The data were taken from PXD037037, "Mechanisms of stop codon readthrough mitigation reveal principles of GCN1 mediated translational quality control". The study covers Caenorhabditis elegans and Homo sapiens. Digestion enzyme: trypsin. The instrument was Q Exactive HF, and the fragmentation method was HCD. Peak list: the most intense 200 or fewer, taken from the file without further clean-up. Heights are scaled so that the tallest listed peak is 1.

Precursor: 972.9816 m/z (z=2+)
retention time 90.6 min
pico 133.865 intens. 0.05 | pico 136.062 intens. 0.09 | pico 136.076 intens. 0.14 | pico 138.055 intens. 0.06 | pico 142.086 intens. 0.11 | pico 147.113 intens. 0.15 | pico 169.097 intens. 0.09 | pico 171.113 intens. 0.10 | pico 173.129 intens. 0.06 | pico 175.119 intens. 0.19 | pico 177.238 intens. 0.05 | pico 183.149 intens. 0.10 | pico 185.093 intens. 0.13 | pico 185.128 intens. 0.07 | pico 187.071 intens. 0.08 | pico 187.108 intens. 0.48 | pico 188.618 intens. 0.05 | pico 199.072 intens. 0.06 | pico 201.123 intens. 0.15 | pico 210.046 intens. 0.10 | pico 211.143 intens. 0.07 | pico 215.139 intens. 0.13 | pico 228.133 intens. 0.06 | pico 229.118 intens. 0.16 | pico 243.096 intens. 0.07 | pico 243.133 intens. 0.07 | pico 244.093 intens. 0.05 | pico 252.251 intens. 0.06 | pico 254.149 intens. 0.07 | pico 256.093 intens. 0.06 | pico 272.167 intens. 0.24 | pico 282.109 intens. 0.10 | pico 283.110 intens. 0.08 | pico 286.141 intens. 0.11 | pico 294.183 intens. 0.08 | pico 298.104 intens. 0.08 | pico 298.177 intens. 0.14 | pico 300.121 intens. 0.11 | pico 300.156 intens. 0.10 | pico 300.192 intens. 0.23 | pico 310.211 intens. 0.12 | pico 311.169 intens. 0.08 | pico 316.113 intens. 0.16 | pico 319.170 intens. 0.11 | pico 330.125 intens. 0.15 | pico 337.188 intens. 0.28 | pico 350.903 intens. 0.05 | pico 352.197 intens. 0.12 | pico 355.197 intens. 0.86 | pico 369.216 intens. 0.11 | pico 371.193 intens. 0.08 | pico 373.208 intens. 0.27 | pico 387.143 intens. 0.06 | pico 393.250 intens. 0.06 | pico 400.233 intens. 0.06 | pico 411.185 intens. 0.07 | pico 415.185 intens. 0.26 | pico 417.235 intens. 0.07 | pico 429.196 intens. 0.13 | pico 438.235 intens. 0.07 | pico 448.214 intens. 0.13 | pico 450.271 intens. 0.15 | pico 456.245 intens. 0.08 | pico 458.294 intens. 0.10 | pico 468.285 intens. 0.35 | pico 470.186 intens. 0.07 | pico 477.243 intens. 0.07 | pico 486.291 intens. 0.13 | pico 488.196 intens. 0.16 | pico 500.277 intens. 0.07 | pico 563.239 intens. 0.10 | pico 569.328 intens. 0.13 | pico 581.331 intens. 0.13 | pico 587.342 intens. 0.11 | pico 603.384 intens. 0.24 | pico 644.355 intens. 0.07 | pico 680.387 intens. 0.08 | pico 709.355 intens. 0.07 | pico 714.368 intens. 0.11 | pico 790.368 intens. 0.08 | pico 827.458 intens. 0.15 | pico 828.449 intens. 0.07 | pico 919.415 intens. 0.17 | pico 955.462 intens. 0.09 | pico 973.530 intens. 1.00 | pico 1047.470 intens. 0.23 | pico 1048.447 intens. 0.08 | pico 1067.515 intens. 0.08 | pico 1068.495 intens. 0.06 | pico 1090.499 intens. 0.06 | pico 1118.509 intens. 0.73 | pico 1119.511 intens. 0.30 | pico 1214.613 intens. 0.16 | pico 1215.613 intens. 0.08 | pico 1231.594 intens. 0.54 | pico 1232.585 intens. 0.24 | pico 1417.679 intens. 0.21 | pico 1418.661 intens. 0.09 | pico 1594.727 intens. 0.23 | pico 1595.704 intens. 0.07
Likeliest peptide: VEGELK(+58.01)IAQENIDESGR
ID confidence: 75%
Not ruled out: anything else, 25%
Observed mass: 1943.949 Da
Peak labels:
175.12 → y1
319.17 → y3
448.21 → y4
563.24 → y5
790.37 → y7
919.42 → y8
1047.47 → y9
1118.51 → y10
1231.59 → y11
1417.68 → y12
709.36 → y12 2+
229.12 → b2
286.14 → b3
415.19 → b4
714.37 → b6
827.46 → b7
201.12 → a2
298.10 → internal EGE-H2O
300.16 → internal GEL
316.11 → internal EGE
429.20 → internal EGEL
1119.51 → y10 M+1